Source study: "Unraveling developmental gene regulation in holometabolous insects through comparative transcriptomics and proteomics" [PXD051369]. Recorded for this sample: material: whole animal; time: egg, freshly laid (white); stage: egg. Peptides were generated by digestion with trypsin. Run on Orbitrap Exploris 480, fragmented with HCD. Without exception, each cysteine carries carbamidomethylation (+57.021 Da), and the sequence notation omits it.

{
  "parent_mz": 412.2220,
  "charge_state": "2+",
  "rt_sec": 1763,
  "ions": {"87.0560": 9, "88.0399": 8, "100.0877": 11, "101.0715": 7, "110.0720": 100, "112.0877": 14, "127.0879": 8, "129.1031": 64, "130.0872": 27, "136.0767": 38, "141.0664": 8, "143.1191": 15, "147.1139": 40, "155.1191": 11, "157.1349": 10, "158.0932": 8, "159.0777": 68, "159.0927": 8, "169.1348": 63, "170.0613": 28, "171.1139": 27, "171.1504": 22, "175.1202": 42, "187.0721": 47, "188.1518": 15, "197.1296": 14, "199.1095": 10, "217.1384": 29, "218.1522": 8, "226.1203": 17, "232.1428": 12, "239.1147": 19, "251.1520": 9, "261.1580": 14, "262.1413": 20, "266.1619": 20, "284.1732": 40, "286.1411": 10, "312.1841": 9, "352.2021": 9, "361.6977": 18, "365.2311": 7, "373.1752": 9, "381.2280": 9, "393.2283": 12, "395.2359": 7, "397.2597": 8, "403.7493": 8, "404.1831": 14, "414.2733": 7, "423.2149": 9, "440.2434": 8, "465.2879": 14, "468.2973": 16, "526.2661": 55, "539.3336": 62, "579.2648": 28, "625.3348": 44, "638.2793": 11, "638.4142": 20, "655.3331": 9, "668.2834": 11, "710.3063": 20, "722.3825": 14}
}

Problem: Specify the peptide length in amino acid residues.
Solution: 7 amino acid residues.

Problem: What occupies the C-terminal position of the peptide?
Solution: R, arginine.

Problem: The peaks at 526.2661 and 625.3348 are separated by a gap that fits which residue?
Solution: A gap of 99.0687 fits valine (V), residue mass 99.0684.

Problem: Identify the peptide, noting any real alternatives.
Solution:
  TPVSTYR (confidence 90%)

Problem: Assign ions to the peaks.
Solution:
mz,ion
112.0877,R-NH3 immonium
136.0767,Y immonium
158.0932,y1-NH3
171.1139,a2
175.1202,y1
199.1095,b2
361.6977,y6²⁺
526.2661,y4
625.3348,y5
722.3825,y6

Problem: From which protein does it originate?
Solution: Lysosomal acid phosphatase (A0A8R1WHA6), residues 74 to 80.